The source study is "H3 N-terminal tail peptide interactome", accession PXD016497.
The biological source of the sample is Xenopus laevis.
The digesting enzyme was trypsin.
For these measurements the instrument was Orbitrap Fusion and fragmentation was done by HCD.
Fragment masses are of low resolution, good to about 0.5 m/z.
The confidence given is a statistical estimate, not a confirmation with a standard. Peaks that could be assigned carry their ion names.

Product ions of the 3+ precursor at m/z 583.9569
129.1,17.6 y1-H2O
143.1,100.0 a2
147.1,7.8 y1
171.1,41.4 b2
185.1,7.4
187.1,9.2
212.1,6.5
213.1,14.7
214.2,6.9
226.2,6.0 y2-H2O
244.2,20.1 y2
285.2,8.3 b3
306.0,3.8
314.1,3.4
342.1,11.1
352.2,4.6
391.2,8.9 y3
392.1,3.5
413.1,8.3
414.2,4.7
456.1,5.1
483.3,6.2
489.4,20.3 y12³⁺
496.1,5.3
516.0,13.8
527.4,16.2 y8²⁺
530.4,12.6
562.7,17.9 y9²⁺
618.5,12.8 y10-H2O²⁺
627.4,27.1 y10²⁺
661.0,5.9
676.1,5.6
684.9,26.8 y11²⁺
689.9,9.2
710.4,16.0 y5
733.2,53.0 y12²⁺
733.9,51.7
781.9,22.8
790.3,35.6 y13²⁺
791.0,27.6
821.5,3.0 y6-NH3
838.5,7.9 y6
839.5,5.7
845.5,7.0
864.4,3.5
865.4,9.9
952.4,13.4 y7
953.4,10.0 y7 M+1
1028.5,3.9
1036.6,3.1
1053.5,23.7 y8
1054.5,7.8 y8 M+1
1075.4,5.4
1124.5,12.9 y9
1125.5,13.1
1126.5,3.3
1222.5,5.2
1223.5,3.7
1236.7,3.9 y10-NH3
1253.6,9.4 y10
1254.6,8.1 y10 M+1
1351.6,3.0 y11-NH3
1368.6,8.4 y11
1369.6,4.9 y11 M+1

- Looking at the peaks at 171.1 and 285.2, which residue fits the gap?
  For a gap of 114.1, the match is asparagine (N), with residue mass 114.0.

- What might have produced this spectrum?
  AVNPDEATNQYRFPK
Match probability: 99%

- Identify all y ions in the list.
  y1, y2, y3, y5, y6, y7, y8, y9, y10, y11, y12 and y13.

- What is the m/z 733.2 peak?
  m/z 733.2 corresponds to y12²⁺, i.e. the last 12 residues (PDEATNQYRFPK), charge 2+.

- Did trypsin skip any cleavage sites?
  1 found, after R12.